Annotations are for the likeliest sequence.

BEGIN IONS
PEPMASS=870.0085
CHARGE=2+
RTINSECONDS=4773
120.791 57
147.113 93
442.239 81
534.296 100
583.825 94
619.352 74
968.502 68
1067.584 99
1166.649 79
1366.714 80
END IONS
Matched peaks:
  147.113 y1 +K
  442.239 b4
  968.502 b9
  1067.584 b10 +V
  534.296 b10++
  1166.649 b11 +V
  583.825 b11++
  619.352 b12++ +A
  1366.714 b13 +E
Best match: RGIDLAVNEVVAELLK
Est. probability: 90%
Precursor error: +2.0 ppm
Cleavages seen: 7 of 15
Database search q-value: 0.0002
Residues whose order the peaks leave open: R1-D4, L5-E9

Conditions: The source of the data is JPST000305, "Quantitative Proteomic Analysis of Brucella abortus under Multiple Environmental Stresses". Sample species: Brucella abortus. Recorded for this sample: strain: 104-M; material: cells. Enzyme: trypsin. Measured on Q Exactive.